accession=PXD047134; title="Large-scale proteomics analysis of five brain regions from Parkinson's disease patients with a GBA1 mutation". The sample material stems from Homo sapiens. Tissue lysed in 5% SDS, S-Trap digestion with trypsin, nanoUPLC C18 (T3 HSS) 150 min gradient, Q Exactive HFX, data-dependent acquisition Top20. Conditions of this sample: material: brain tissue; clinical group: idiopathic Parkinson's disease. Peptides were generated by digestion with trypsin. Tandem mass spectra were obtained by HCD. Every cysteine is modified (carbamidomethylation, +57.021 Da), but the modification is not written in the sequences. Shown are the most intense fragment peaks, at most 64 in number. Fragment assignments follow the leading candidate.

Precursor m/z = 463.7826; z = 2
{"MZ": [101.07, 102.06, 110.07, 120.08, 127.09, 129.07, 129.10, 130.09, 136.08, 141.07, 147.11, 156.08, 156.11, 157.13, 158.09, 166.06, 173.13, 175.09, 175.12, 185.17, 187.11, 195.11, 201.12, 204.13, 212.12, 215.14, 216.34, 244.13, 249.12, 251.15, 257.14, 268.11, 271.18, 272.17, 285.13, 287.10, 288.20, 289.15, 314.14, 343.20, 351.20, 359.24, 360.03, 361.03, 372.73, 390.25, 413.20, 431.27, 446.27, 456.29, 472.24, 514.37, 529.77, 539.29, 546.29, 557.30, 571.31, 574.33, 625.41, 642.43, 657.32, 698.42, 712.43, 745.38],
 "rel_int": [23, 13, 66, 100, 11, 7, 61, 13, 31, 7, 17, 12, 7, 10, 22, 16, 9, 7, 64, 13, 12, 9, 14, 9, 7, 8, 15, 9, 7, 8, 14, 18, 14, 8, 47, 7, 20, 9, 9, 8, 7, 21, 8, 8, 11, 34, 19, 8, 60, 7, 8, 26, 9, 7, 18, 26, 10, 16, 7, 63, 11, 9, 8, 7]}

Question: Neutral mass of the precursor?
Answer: 925.551 Da, where the mass equals 2 times (m/z − 1.00728).

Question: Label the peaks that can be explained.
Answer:
m/z 175.12: y1
m/z 288.20: y2
m/z 514.37: y4
m/z 642.43: y5
m/z 390.25: y6^2+
m/z 285.13: b2
m/z 158.09: y1-NH3
m/z 271.18: y2-NH3
m/z 257.14: a2
m/z 101.07: imm Q
m/z 110.07: imm H
m/z 120.08: imm F

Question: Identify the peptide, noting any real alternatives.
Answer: {"FHQLILR": "99%"}